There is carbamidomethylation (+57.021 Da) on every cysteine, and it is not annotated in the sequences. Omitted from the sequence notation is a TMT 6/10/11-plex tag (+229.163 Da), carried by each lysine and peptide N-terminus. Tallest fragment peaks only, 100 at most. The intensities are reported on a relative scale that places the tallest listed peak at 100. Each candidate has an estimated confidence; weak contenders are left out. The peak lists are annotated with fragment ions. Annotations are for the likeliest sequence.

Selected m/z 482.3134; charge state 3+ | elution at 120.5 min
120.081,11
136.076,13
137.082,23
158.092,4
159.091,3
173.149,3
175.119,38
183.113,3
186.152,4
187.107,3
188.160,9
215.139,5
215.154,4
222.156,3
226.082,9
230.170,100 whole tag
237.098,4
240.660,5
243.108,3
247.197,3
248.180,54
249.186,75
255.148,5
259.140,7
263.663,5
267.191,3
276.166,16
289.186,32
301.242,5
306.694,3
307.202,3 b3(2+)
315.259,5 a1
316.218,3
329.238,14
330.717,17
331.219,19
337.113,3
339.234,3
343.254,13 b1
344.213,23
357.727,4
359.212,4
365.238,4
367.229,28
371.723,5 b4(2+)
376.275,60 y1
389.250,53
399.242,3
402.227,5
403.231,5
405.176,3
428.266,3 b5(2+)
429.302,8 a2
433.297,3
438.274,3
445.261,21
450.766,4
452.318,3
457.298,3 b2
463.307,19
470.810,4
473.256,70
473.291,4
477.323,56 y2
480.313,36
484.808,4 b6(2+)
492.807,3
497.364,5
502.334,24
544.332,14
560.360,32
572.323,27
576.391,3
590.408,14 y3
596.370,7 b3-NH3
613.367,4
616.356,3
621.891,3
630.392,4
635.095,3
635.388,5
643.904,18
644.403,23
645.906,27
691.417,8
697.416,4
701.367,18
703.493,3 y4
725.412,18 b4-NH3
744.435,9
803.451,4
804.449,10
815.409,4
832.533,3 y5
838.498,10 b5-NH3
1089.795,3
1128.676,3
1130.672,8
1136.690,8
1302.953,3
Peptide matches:
1) INRELLTK [99%]
Mass error: +0.3 ppm; Intensity explained: 24%; Cleavages seen: 7 of 7; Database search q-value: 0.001; Protein match: Probable arginine--tRNA ligase, mitochondrial (RARS2, Q5T160); Location: 92-99; Protein's organism: Homo sapiens; Measured neutral mass: 1443.918 Da

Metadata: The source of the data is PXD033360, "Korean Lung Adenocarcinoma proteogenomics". This sample is of Homo sapiens origin. The sample: material: lung tissue; clinical group: never-smoker lung adenocarcinoma without EGFR or ALK alteration; extract: tryptic peptides, high-pH reversed-phase fraction, global proteome; fraction: 18. The protease used was trypsin. Instrument and fragmentation method: Q Exactive, HCD.